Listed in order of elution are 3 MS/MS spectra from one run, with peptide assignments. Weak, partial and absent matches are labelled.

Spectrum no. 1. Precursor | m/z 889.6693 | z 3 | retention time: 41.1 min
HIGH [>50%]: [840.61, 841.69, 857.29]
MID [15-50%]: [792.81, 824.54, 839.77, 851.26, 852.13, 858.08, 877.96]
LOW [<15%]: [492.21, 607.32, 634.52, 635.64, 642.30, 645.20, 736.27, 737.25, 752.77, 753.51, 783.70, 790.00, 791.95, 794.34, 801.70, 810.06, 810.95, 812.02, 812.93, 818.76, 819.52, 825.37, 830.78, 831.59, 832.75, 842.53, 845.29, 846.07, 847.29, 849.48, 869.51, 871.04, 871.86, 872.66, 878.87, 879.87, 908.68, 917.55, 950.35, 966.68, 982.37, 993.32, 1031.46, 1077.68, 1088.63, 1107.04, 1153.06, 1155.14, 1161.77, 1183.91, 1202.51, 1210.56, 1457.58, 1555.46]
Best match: KNDGVKES[Phospho]S[Phospho]ES[Phospho]TNTTIEDEDTK
Certainty: 15%
Close rivals: KNDGVKES[Phospho]S[Phospho]ESTNT[Phospho]TIEDEDTK 10%; KNDGVKES[Phospho]SES[Phospho]TNT[Phospho]TIEDEDTK 10%; KNDGVKESS[Phospho]ES[Phospho]TNT[Phospho]TIEDEDTK 10%
Same sequence; the site is what is uncertain.
Marked peaks under the best match: y(4) = 492.21, y(5) = 607.32, y(6) = 736.27, y(7) = 849.48, y(8) = 950.35, b(6) = 642.30, b(18)++ = 1088.63, b(19)++ = 1153.06, b(20)++ = 1210.56, b(8)-H3PO4 = 840.61, b(16)-H3PO4++ = 917.55, b(20)-H3PO4++ = 1161.77, precursor-H3PO4+++ = 857.29, y(6) iso1 = 737.25, b(8)-H3PO4 iso1 = 841.69

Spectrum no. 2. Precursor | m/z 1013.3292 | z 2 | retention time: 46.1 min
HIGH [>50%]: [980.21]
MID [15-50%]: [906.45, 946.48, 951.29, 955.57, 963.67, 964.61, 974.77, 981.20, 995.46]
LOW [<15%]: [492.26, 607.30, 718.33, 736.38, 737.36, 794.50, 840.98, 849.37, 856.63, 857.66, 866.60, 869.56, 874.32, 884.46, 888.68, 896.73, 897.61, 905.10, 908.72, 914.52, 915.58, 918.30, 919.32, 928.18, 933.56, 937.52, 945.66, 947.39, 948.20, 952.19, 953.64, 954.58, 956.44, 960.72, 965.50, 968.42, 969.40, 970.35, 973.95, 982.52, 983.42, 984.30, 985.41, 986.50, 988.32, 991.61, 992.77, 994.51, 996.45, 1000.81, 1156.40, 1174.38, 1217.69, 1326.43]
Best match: unassigned

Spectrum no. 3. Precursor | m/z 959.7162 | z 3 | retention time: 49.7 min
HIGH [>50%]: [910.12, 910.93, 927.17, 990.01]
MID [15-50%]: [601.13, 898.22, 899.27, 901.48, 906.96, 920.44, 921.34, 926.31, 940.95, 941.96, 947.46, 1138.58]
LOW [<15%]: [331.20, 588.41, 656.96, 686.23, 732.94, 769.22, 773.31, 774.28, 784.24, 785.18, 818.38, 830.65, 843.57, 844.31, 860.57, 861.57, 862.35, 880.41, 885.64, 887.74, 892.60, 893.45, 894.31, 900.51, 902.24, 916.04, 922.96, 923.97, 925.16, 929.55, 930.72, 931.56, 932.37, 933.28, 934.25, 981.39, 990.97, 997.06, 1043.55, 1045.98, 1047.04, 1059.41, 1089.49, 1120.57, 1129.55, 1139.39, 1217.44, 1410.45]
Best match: EAAEAEPAEPSS[Phospho]PAAEAEGASASSTSS[Phospho]PK isolated at M+1
Certainty: 35%
Close rivals: EAAEAEPAEPSS[Phospho]PAAEAEGASASSTS[Phospho]SPK isolated at M+1 15%; EAAEAEPAEPS[Phospho]SPAAEAEGASASSTSS[Phospho]PK isolated at M+1 10%; EAAEAEPAEPSS[Phospho]PAAEAEGASASST[Phospho]SSPK isolated at M+1 5%
Same sequence; the site is what is uncertain.
Marked peaks under the best match: y(6) = 686.23, y(7) = 773.31, y(8) = 844.31, y(9) = 931.56, y(11) = 1059.41, y(20)++ = 990.01, y(23)++ = 1138.58, b(6) = 601.13, b(8) = 769.22, y(6)-H3PO4 = 588.41, y(19)-H3PO4++ = 892.60, y(20)-H3PO4++ = 940.95, y(23)-H3PO4++ = 1089.49, y(23)-H2O++ = 1129.55, b(9)-H2O = 880.41, b(18)-H3PO4++ = 860.57, b(22)-H2O++ = 1043.55, b(9) or y(18)++ = 898.22, precursor-H3PO4+++ = 927.17, y(7) iso1 = 774.28

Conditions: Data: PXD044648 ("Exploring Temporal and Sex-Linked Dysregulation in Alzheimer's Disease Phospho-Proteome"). Organism of origin: Mus musculus. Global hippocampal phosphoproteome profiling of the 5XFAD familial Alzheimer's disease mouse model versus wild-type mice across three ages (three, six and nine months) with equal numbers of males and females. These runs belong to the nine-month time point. Sample details: material: hippocampus; time: 9 months of age; extract: TiO2-enriched phosphopeptides. The peptides result from digestion with trypsin. MS2 spectra: CID, acquired on LTQ Orbitrap Elite. Expect fragment mass errors of up to 0.5 m/z.